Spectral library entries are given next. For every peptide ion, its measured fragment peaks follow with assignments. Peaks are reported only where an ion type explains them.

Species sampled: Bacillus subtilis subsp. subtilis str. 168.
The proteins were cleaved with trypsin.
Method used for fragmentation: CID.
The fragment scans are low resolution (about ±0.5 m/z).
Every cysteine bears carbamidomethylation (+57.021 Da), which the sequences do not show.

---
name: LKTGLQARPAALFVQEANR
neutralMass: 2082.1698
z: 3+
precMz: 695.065
mzs: [242.13, 360.26, 489.30, 617.34, 657.69, 677.42, 716.43, 734.20, 786.12, 845.44, 863.43, 864.54, 868.74, 871.23, 912.78, 921.78]
intensities: [3, 2, 3, 6, 13, 21, 5, 6, 9, 3, 7, 2, 2, 35, 25, 100]
ion: ["b2", "y3", "y4", "y5", "y18(3+)", "y12-18(2+)", "y6", "b14(2+)", "y14(2+)", "y7-18", "y7", "y7 isotope", "b8", "y16(2+)", "y17-18(2+)", "y17(2+)"]
Reliability: 0.99

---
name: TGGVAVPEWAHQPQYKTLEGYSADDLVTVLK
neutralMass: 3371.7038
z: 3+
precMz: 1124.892
mzs: [467.41, 485.33, 672.59, 787.64, 876.72, 1060.61, 1061.75, 1070.98, 1203.50, 1233.83, 1280.81, 1281.86, 1409.91, 1445.13, 1530.10, 1624.05]
intensities: [4, 5, 3, 3, 3, 8, 6, 11, 3, 5, 9, 4, 4, 100, 10, 5]
ion: ["b6-18", "b6", "y6", "y7", "y16(2+)", "y10", "y10 isotope", "y19(2+)", "y21(2+)", "b12", "y12", "y12 isotope", "y13", "y25(2+)", "y27(2+)", "y15"]
Reliability: 0.99

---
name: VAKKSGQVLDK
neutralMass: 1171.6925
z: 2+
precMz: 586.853
mzs: [262.09, 299.22, 375.26, 427.24, 474.34, 493.00, 496.26, 501.95, 513.93, 528.49, 537.45, 577.75, 659.42, 660.48, 699.50, 728.45, 746.43, 747.42, 798.60, 799.55, 856.54, 874.54, 875.54, 911.69, 912.59, 1002.62, 1003.75, 1026.66, 1027.74]
intensities: [12, 4, 9, 11, 7, 15, 3, 79, 68, 8, 37, 53, 20, 5, 4, 9, 100, 30, 14, 3, 12, 73, 26, 20, 8, 10, 5, 33, 14]
ion: ["y2", "b3", "y3", "b4", "y4", "y9-18(2+)", "b5-18", "y9(2+)", "b10(2+)", "y10-18(2+)", "y10(2+)", "p-18(2+)", "y6", "y6 isotope", "b7", "y7-18", "y7", "y7 isotope", "b8", "b8 isotope", "y8-18", "y8", "y8 isotope", "b9", "b9 isotope", "y9", "y9 isotope", "b10", "b10 isotope"]
Reliability: 0.99

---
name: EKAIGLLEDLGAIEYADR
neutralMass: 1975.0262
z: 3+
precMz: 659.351
mzs: [361.27, 383.85, 447.79, 476.45, 524.26, 525.43, 570.43, 596.88, 605.86, 612.55, 635.31, 636.42, 653.29, 682.87, 726.99, 766.42, 767.38, 808.58, 837.30, 844.24, 894.48, 895.55, 1082.76, 1192.71, 1210.75]
intensities: [18, 10, 10, 15, 100, 13, 15, 25, 30, 17, 93, 17, 23, 12, 30, 70, 15, 18, 32, 15, 75, 21, 14, 16, 30]
ion: ["y3", "y6(2+)", "y8(2+)", "b9-18(2+)", "y4", "y4 isotope", "b11(2+)", "b12-18(2+)", "b12(2+)", "b6", "y5-18", "y5-18 isotope", "y5", "y12(2+)", "b14(2+)", "y6", "y6 isotope", "b15(2+)", "y7", "b16(2+)", "y8", "y8 isotope", "b10", "b12-18", "b12"]
Reliability: 0.99

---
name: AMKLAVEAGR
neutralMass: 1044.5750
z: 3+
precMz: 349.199
mzs: [175.08, 203.00, 216.69, 232.09, 266.21, 285.13, 303.17, 307.75, 331.13, 358.23, 372.25, 407.91, 413.39, 422.36, 432.25, 433.28, 487.91, 515.33, 516.41, 531.29, 614.47, 615.48, 743.42]
intensities: [11, 10, 6, 17, 10, 6, 35, 29, 6, 6, 31, 6, 10, 100, 47, 4, 32, 22, 3, 3, 15, 3, 4]
ion: ["y1", "b2", "y4(2+)", "y2", "y5(2+)", "y3-18", "y3", "b6(2+)", "b3", "y7(2+)", "b7(2+)", "b8(2+)", "y8-18(2+)", "y8(2+)", "y4", "y4 isotope", "y9(2+)", "b5", "b5 isotope", "y5", "b6", "b6 isotope", "b7"]
Reliability: 0.99